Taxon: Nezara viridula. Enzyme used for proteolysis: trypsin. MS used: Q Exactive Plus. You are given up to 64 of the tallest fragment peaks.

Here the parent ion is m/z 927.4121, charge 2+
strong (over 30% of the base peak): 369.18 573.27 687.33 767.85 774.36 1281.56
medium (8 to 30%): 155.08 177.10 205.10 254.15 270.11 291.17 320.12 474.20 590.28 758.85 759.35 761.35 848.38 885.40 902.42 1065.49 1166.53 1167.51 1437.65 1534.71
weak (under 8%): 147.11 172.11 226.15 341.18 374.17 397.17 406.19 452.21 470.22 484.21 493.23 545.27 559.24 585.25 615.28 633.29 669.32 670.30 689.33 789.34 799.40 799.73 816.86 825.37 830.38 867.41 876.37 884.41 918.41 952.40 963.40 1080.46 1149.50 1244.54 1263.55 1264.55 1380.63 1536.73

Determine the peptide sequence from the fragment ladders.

The neutral mass is 1852.810 Da for the 2+ precursor at m/z 927.4121.

y ions read from the C-terminal end; the starting point is water plus a proton (19.018):
y1 147.11: +128.09 = K
y3 291.17: +144.06 = possibly G + S
y4 406.19: +115.02 = D
y5 493.23: +87.04 = S
y6 590.28: +97.05 = P
y7 687.33: +97.05 = P
y8 774.36: +87.03 = S
y9 902.42: +128.06 = Q
y10 1065.49: +163.07 = Y
y11 1166.53: +101.04 = T
y12 1281.56: +115.03 = D
y13 1380.63: +99.07 = V
y14 1437.65: +57.02 = G
y15 1534.71: +97.06 = P
Final y -> MH+: 319.11 = a stretch that the mass alone does not identify

b series read N-terminus first; origin at a proton (1.007):
b2 205.10: +204.09 = possibly F + G
b3 320.12: +115.02 = D
b5 474.20: +154.08 = possibly G + P
b6 573.27: +99.07 = V
b8 789.34: +216.07 = possibly D + T, or E + S
b9 952.40: +163.06 = Y
b10 1080.46: +128.06 = Q
b12 1264.55: +184.09 = possibly P + S

Reading, N- to C-terminus: (204.09 Da)DPGVDTYQSPPSD(144.06 Da)K (unresolved stretches are given as masses).

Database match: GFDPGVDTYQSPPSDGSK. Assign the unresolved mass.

204.09: GF, 204.090 by calculation
144.06: GS, 144.053 by calculation
The whole peptide comes to 1852.812 Da, against 1852.810 measured.

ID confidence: 99%
Identified fragments:
y1	147.11
y3	291.17
y4	406.19
y5	493.23
y6	590.28
y7	687.33
y8	774.36
y9	902.42
y10	1065.49
y11	1166.53
y12	1281.56
y13	1380.63
y14	1437.65
y15	1534.71
y15++	767.85
y16++	825.37
b2	205.10
b3	320.12
b5	474.20
b6	573.27
b8	789.34
b9	952.40
b10	1080.46
b12	1264.55
y7-H2O	669.32
y7-NH3	670.30
y9-H2O	884.41
y9-NH3	885.40
y12-H2O	1263.55
y15-H2O++	758.85
y15-NH3++	759.35
a2	177.10
a6	545.27
a8	761.35
precursor-H2O++	918.41
internal PG	155.08
internal PGV	254.15
internal DPG	270.11
internal DPGV	369.18
internal PPSD	397.17
internal PGVDT	470.22
internal PGVDTY	633.29